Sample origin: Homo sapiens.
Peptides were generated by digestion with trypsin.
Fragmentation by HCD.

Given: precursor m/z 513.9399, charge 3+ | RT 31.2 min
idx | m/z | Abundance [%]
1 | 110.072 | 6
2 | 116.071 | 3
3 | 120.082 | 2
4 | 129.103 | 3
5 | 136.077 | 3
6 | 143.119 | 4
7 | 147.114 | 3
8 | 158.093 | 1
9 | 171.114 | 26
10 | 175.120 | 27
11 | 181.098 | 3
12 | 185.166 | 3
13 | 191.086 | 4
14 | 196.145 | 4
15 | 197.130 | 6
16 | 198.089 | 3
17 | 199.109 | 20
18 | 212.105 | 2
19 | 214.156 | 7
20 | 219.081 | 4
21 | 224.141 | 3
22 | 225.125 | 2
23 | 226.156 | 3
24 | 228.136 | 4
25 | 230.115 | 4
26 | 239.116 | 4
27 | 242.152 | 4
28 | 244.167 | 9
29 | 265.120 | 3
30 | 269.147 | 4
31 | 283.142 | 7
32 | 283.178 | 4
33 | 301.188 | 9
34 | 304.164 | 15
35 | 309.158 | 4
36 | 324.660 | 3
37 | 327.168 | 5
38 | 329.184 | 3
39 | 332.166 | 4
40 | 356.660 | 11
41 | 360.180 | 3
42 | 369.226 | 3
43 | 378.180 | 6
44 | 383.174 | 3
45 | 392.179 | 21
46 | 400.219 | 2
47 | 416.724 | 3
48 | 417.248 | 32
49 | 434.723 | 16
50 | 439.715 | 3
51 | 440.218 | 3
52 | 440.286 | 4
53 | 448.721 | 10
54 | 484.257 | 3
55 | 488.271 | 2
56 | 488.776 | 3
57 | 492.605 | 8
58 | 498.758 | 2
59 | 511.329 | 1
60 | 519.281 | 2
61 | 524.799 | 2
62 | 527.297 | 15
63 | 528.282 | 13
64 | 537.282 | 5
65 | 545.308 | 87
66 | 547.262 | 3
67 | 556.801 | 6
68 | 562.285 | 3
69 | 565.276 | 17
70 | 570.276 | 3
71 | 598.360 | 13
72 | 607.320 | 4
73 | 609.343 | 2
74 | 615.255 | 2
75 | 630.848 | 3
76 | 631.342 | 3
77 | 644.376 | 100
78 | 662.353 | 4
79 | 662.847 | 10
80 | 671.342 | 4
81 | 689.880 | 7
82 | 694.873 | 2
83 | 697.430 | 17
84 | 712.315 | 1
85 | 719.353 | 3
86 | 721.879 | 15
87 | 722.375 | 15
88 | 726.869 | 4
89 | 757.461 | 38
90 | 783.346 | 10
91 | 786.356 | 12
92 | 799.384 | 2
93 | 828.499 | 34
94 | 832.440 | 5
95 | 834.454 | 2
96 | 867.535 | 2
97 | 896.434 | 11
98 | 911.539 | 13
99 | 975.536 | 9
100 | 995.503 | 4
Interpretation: PTQTHM(+15.99)ALVQLER
Reliability: 0.99
PTMs: oxidation on M6; Chemical formula: C65H110N20O21S; Mass error: +6.7 ppm; Intensity explained: 78%; Cleavages seen: 12 of 12; Observed mass: 1538.798 Da; Order not fixed by the main ion series: none
Explained peaks:
644.38 y5
545.31 y4
757.46 y6
828.50 y7
417.25 y3
175.12 y1
171.11 a2
392.18 b7(2+)
199.11 b2
565.28 b5
722.38 y12(2+) isotope
304.16 y2
527.30 y4-H2O
721.88 y12(2+)
911.54 y8-CH4SO
528.28 y4-NH3
356.66 b6(2+)
896.43 b8
448.72 b8(2+)
662.85 y11-NH3(2+)
783.35 b7
975.54 y8
492.61 prec-CH4SO(3+)
689.88 y12-CH4SO(2+)
283.14 b5(2+)
214.16 internal QL-CO
110.07 imm H
556.80 y9(2+)
832.44 b8-CH4SO
327.17 b3
537.28 a5
332.17 internal M(+15.99)AL
662.35 y11-H2O(2+)
309.16 b3-H2O
219.08 internal M(+15.99)A
191.09 internal M(+15.99)A-CO
228.14 internal VQ
607.32 y10(2+)
239.12 internal TH
230.12 internal TQ
995.50 b9
242.15 internal QL
719.35 b7-CH4SO
383.17 b7-H2O(2+)
440.22 b8-H2O(2+) isotope
181.10 b2-H2O
547.26 b5-H2O
439.72 b8-H2O(2+)
562.29 b10(2+)
400.22 y3-NH3
212.11 internal TQ-H2O
524.80 y9-CH4SO(2+)
488.27 y8(2+)
158.09 y1-NH3
712.32 b6